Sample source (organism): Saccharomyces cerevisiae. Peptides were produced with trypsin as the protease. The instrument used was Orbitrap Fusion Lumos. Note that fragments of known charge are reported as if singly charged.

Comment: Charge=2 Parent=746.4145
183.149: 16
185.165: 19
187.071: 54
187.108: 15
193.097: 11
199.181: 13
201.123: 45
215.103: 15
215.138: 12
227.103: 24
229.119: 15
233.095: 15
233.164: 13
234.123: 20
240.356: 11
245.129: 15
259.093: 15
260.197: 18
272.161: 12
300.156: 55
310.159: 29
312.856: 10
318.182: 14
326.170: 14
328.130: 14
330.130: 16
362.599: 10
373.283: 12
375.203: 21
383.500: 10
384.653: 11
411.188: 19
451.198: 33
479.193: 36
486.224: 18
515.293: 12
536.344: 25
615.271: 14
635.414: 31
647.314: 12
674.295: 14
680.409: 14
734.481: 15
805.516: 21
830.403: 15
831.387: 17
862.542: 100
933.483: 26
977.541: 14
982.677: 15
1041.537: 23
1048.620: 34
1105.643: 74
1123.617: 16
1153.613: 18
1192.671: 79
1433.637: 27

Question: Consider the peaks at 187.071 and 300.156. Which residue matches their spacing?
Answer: The peaks are 113.085 apart, matching leucine or isoleucine (L/I) with residue mass 113.084.

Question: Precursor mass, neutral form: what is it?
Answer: Subtract 1.00728 from the m/z and multiply the result by 2: 1490.814 Da.

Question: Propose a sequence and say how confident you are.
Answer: DALSGWGAVVYIIK
Match confidence: 0.99

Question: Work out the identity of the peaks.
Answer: 187.071: b2 | 201.123: int(LS) | 260.197: y2 | 272.161: a3 | 300.156: b3 | 373.283: y3 | 536.344: y4 | 635.414: y5 | 734.481: y6 | 805.516: y7 | 862.542: y8 | 1048.620: y9 | 1105.643: y10 | 1192.671: y11

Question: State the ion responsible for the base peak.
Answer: The peak at m/z 862.542 is assigned to y8, which represents the last 8 residues (GAVVYIIK), charge 1+.